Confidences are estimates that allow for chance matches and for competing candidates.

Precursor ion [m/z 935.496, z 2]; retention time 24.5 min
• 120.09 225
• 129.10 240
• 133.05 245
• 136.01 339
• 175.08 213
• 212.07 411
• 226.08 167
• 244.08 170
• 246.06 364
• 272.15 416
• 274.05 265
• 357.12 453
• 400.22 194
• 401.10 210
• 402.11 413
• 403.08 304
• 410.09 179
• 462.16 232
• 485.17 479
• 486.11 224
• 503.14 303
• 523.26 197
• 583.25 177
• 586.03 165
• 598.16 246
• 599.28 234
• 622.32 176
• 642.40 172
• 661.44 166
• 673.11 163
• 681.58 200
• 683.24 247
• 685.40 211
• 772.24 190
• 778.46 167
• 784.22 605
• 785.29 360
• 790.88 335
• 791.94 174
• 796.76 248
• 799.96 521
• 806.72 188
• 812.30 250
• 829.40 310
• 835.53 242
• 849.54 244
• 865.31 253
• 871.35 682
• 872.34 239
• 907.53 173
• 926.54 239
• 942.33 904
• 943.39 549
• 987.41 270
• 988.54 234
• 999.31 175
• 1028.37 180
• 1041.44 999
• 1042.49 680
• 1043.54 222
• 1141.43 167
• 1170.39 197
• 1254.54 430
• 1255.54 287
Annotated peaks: 133.05 (a1); 175.08 (y1); 246.06 (a2); 272.15 (y2); 274.05 (b2); 400.22 (y3); 402.11 (b3); 485.17 (b4-H2O); 503.14 (b4); 583.25 (y5-NH3); 598.16 (b5-H2O); 784.22 (y7); 785.29 (y7 iso1); 812.30 (b7-NH3); 829.40 (b7); 871.35 (y8); 872.34 (y8 iso1); 926.54 (precursor-H2O++); 942.33 (y9); 943.39 (y9 iso1); 999.31 (b9); 1041.44 (y10); 1042.49 (y10 iso1); 1254.54 (y12); 1255.54 (y12 iso1)
Sequences that fit:
1. C(+57.02)LQTINVVASPSSLQPR: 99%
Modified residues: carbamidomethylation on C1
Formula: C79H136N24O26S
Calculated mass: 1868.9778 Da
Bonds covered: 11 of 16
From protein: Enhancer of mRNA-decapping protein 4 homolog (Ge-1, Q9VKK1)
Observed mass: 1868.977 Da
Residues the ladder does not order: C1-L2, N6-V7, P11-L14

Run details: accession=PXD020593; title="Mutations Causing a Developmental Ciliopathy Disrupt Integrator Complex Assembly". The study covers Drosophila melanogaster and Homo sapiens. The sample was digested using trypsin. Mass spectrometer: Orbitrap Fusion. Fragment tolerance: 0.5 m/z.